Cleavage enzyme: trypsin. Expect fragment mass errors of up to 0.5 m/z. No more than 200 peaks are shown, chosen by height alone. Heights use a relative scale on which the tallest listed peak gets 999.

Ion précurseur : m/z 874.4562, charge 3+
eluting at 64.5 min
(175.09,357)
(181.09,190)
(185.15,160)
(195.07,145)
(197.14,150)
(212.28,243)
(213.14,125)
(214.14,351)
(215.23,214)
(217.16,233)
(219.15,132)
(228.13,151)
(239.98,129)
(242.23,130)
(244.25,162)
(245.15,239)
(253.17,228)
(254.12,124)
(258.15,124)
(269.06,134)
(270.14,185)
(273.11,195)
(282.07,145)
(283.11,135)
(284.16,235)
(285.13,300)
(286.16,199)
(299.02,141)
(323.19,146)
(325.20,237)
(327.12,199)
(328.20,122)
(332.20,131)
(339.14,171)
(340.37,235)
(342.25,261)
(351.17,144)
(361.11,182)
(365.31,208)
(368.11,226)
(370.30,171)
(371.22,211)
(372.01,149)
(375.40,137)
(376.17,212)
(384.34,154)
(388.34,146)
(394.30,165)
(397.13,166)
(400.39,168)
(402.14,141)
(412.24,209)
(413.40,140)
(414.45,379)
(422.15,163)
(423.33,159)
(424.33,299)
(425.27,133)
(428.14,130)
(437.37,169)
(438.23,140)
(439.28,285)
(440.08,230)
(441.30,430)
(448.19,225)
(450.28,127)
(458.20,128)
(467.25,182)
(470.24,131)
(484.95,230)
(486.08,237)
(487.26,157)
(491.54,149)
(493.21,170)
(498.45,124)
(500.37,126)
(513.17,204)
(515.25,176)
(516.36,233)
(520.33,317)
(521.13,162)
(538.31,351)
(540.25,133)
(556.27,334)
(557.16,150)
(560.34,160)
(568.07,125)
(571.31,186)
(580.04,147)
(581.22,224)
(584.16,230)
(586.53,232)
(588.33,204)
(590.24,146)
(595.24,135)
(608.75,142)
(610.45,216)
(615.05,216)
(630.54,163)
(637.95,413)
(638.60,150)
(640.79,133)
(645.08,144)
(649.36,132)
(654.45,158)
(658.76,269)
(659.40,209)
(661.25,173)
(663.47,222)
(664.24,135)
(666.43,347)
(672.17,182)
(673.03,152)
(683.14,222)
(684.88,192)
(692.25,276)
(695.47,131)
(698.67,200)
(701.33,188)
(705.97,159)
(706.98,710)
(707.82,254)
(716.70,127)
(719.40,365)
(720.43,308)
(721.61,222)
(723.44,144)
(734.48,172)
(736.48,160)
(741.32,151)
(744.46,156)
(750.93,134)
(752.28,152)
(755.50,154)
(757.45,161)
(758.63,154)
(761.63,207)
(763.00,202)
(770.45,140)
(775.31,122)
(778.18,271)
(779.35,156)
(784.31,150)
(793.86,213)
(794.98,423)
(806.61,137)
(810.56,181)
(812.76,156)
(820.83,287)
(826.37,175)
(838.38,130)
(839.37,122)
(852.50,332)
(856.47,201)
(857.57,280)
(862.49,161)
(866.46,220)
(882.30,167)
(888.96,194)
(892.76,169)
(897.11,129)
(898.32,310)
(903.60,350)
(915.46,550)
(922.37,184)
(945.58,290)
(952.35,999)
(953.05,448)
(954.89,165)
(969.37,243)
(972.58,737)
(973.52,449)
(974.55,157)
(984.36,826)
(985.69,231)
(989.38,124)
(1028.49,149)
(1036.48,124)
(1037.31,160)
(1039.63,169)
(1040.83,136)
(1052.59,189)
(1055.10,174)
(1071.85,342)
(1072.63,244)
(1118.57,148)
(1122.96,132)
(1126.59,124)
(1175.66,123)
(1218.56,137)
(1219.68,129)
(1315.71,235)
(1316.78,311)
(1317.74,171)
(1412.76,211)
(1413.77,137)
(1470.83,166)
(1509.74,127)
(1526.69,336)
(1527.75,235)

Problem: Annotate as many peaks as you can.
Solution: y1 at 175.09 | b3 at 214.14 | b4 at 285.13 | y3 at 361.11 | b6-H2O at 439.28 | y4 at 458.20 | y5 at 515.25 | b7-H2O at 538.31 | b7 at 556.27 | b7 13C at 557.16 | y7-H2O at 701.33 | y14²⁺ at 706.98 | y7 at 719.40 | y9 at 915.46 | b21²⁺ at 952.35 | y10 at 972.58 | y10 13C at 973.52 | y20²⁺ at 984.36 | y12 at 1218.56 | y12 13C at 1219.68 | y13 at 1315.71 | y14 at 1412.76 | y14 13C at 1413.77 | y16 at 1526.69 | y16 13C at 1527.75

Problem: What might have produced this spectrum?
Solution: AAAAATVVPPM[Oxidation]VGGPPFVGPVGFGPADR
Confidence: 0.99

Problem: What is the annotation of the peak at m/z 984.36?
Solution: It is y20²⁺ at m/z 984.36: the last 20 residues (PPMVGGPPFVGPVGFGPADR), charge 2+.

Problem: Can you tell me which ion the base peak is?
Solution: m/z 952.35 is due to b21²⁺, that is, the first 21 residues (AAAAATVVPPMVGGPPFVGPV), charge 2+.

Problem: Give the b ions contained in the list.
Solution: b3, b4, b7 and b21.